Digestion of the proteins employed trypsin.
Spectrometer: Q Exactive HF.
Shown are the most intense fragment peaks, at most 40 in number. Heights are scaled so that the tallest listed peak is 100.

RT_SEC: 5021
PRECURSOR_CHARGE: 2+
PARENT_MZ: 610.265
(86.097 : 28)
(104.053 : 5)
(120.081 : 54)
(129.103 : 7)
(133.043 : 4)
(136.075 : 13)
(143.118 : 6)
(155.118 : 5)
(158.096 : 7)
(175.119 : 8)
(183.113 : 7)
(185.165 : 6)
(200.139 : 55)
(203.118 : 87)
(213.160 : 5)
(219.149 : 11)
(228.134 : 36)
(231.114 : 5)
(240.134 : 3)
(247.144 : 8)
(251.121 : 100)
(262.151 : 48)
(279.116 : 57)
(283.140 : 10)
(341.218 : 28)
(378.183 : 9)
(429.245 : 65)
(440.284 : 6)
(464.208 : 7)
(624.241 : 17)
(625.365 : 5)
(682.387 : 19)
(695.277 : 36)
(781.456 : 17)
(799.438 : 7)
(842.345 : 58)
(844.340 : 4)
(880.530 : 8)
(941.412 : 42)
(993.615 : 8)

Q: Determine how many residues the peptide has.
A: 10 residues long.

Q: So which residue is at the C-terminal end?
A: Arginine [R].

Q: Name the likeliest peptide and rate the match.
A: FMVFAC[+57.0215]SDSR (high)

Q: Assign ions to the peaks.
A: {"251.121": "a_2", "842.345": "y_7", "279.116": "b_2", "120.081": "imm. F", "262.151": "y_2", "941.412": "y_8", "695.277": "y_6", "624.241": "y_5", "219.149": "internal-VF-CO", "378.183": "b_3", "175.119": "y_1", "247.144": "internal-VF", "464.208": "y_4", "231.114": "internal-MV", "104.053": "imm. M", "133.043": "imm. C(cam)"}
Likely interfering peptide: NILVVGPVPGQK (2+, m/z 610.87): b_2 228.134, b_3 341.218, y_4 429.245, b_4 440.284, y_6 625.365, y_7 682.387, y_8 781.456, y_9 880.530